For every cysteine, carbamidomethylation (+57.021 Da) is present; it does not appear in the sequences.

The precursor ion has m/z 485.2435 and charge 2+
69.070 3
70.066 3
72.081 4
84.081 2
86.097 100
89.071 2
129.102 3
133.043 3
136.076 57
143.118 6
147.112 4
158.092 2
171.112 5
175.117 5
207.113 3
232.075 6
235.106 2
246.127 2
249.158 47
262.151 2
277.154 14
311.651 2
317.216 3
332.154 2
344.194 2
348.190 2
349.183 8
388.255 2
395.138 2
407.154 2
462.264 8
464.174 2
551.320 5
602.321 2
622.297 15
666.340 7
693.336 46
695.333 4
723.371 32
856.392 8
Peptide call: LYQTSETK
Reliability: 25%
Not ruled out: something unlisted (75%)
Measured neutral mass: 968.472 Da
What each peak is:
69.070 3 none
70.066 3 none
72.081 4 none
84.081 2 imm. K-17
86.097 100 imm. L/I
89.071 2 none
129.102 3 y1-18
133.043 3 none
136.076 57 imm. Y
143.118 6 none
147.112 4 y1
158.092 2 none
171.112 5 none
175.117 5 none
207.113 3 none
232.075 6 none
235.106 2 none
246.127 2 none
249.158 47 a2
262.151 2 none
277.154 14 b2
311.651 2 none
317.216 3 none
332.154 2 none
344.194 2 none
348.190 2 none
349.183 8 none
388.255 2 none
395.138 2 none
407.154 2 none
462.264 8 none
464.174 2 none
551.320 5 none
602.321 2 none
622.297 15 none
666.340 7 none
693.336 46 y6
695.333 4 none
723.371 32 none
856.392 8 y7

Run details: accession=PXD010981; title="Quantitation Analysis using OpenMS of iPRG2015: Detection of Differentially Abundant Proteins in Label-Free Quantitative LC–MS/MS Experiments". Sample: Saccharomyces cerevisiae. The sample: strain: S288c (ATCC 204508); material: tryptic digest of whole cells with spiked-in protein digests; spike-in mixture: sample 1. Protein cleavage by trypsin. Tandem mass spectra were obtained on Q Exactive by means of HCD fragmentation.